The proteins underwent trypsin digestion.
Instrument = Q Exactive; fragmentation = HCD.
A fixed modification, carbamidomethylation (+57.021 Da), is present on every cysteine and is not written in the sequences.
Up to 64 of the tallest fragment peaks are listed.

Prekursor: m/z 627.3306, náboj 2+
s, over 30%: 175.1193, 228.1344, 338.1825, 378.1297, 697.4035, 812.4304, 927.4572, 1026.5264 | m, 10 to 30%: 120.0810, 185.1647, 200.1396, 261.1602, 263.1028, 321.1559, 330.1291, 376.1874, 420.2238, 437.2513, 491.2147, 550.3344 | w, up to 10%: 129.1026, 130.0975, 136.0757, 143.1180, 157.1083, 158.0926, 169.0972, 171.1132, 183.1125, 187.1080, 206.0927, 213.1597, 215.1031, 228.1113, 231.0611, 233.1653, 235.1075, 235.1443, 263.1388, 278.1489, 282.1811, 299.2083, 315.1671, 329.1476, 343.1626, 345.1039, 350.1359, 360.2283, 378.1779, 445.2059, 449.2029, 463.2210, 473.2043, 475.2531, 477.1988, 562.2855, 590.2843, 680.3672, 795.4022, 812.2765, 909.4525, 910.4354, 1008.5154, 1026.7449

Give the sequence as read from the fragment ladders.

The neutral mass calculated from the precursor m/z 627.3306 and charge 2+ is 1252.647 Da.

y ions: C-terminus first, starting mass water plus a proton (19.018):
y1 175.1193: +156.1015 = R
y2 338.1825: +163.0632 = Y
y3 437.2513: +99.0688 = V
y4 550.3344: +113.0831 = L/I
y5 697.4035: +147.0691 = F
y6 812.4304: +115.0269 = D
y7 927.4572: +115.0268 = D
y8 1026.5264: +99.0692 = V
Last y ion to MH+: 227.13 = a gap, perhaps A + R, or L/I + N, or Q + V

These singly charged ions give only part of the sequence: {227.13}VDDFLVYR. I and L are not distinguished.

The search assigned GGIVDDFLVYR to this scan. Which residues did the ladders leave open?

227.13 Da is GGI, whose residues add up to 227.127.
The whole peptide comes to 1252.645 Da, against 1252.647 measured.

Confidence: 99%
Peaks accounted for: 175.1193 y1 +R, 338.1825 y2 +Y, 437.2513 y3 +V, 550.3344 y4 +L, 697.4035 y5 +F, 812.4304 y6 +D, 927.4572 y7 +D, 1026.5264 y8 +V, 228.1344 b3 +GGI, 157.1083 y1-H2O, 158.0926 y1-NH3, 321.1559 y2-NH3, 420.2238 y3-NH3, 795.4022 y6-NH3, 909.4525 y7-H2O, 910.4354 y7-NH3, 1008.5154 y8-H2O, 200.1396 a3, 143.1180 GI-CO internal, 171.1132 GI internal, 185.1647 IV-CO internal, 187.1080 VD-CO internal, 213.1597 IV internal, 215.1031 VD internal, 231.0611 DD internal, 233.1653 FL-CO internal, 235.1075 DF-CO internal, 235.1443 VY-CO internal, 261.1602 FL internal, 263.1028 DF internal, 263.1388 VY internal, 330.1291 VDD internal, 360.2283 FLV internal, 376.1874 DFL internal, 378.1297 DDF internal, 475.2531 DFLV internal, 477.1988 VDDF internal, 491.2147 DDFL internal, 120.0810 F immonium, 136.0757 Y immonium